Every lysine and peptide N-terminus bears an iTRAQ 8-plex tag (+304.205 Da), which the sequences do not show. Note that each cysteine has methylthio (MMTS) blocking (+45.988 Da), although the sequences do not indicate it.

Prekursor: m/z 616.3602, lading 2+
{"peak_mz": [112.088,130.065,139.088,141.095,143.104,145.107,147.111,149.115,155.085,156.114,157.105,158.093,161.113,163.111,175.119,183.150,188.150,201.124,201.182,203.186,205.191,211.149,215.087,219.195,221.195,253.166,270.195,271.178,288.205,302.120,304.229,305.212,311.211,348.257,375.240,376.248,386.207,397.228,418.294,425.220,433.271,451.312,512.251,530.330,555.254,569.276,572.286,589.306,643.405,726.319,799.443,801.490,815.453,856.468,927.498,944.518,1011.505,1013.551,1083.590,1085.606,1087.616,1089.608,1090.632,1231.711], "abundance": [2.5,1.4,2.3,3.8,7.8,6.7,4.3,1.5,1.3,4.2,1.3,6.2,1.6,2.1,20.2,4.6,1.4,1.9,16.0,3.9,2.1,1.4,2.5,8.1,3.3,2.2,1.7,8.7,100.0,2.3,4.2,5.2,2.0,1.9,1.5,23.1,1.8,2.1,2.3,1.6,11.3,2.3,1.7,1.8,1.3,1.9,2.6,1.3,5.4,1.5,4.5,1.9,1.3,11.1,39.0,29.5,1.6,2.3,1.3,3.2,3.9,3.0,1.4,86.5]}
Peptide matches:
* AGPIWDLR: 99%
Formula: C50[13C]7H90N15[15N]O14
Monoisotopic mass: 1230.7028 Da
Explained intensity: 66%
Bond coverage: 6 of 7
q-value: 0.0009
What each peak is: 112.088 = immonium R-NH3; 158.093 = y1-NH3; 175.119 = y1; 271.178 = y2-NH3; 288.205 = y2; 305.212 = intact tag; 348.257 = a1; 376.248 = b1; 386.207 = y3-NH3; 433.271 = b2; 512.251 = internal-PIWD; 530.330 = b3; 572.286 = y4-NH3; 589.306 = y4; 643.405 = b4; 799.443 = y6; 856.468 = y7; 944.518 = b6; 1231.711 = parent

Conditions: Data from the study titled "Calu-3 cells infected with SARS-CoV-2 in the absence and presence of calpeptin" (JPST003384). Taxon: Homo sapiens. Sample details: strain: Calu-3; material: cells. The digesting enzyme was trypsin. Instrument = TripleTOF 5600.